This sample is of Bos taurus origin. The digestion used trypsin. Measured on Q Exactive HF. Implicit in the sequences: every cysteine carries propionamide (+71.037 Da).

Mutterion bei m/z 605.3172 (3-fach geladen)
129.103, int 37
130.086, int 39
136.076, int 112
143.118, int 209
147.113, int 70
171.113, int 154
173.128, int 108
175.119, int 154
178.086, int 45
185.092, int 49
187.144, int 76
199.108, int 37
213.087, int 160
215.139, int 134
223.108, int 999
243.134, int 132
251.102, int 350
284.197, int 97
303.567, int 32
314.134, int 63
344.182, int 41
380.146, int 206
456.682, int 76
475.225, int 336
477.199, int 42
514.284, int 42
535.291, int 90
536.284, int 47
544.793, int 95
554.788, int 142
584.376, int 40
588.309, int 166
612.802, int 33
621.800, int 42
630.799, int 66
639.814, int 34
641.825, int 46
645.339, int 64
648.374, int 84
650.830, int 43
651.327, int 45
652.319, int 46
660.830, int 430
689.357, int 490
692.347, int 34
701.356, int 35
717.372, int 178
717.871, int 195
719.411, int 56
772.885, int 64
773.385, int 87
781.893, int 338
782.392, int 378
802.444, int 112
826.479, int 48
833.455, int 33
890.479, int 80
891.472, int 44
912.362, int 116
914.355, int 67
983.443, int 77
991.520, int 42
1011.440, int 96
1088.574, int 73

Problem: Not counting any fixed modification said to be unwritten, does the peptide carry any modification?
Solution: Yes. The peptide carries the following: oxidation on M14.

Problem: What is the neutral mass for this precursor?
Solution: The neutral mass is 1812.930 Da, from (m/z − 1.00728) × 3.

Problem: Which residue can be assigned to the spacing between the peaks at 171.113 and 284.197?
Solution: Observed 113.084, residue mass 113.084, matched to leucine or isoleucine (L/I).

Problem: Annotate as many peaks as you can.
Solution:
147.113  y(1)
535.291  y(4)
648.374  y(5)
719.411  y(6)
833.455  y(7)
890.479  y(8)
991.520  y(9)
1088.574  y(10)
544.793  y(10)^2
650.830  y(12)^2
701.356  y(13)^2
171.113  b(2)
284.197  b(3)
514.284  b(5)
129.103  y(1)-H2O
130.086  y(1)-NH3
584.376  y(5)-CH4SO
826.479  y(8)-CH4SO
641.825  y(12)-H2O^2
692.347  y(13)-H2O^2
143.118  a(2)
651.327  y(12)^2 13C

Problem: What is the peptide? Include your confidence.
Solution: GLLETPDPTGNALM(ox)QLK (prob. 0.99)

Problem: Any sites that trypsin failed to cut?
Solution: Missed sites: 0.